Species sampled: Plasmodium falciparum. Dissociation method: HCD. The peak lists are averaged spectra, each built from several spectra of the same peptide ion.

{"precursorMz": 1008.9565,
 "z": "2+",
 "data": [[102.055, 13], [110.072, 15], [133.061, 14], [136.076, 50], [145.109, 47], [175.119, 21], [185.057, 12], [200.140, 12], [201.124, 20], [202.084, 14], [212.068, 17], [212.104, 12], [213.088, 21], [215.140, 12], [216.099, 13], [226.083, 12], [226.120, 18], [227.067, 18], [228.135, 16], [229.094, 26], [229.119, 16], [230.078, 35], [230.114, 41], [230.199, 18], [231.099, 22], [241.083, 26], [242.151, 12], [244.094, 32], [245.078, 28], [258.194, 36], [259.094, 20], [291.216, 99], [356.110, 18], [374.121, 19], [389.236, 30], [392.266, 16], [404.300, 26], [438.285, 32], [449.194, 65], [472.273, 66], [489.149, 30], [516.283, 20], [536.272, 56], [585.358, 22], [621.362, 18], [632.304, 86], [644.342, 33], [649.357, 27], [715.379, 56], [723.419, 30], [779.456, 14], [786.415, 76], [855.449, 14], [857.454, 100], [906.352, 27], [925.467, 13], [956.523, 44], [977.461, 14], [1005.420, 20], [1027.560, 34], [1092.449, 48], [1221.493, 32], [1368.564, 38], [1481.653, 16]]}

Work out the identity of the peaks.
| m/z | ion |
|---|---|
| 175.12 | y1 |
| 449.19 | y3 |
| 906.35 | y7 |
| 1005.42 | y8 |
| 1092.45 | y9 |
| 1221.49 | y10 |
| 1368.56 | y11 |
| 1481.65 | y12 |
| 258.19 | b1 |
| 389.24 | b2 |
| 536.27 | b3 |
| 649.36 | b4 |
| 925.47 | b6 |
| 472.27 | b3-CH4SO |
| 585.36 | b4-CH4SO |
| 230.20 | a1 |
| 621.36 | a4 |
| 102.06 | immonium E |
| 145.11 | tag ion |

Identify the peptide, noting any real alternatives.
1. (+144.10)-LMM(+15.99)LFESVNNNDNC(+57.02)R (high)

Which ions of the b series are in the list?
b1, b2, b3, b4 and b6.

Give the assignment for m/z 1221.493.
m/z 1221.493 is assigned as y10, that is, the last 10 residues (ESVNNNDNCR), charge 1+.

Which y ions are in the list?
y1, y3, y7, y8, y9, y10, y11 and y12.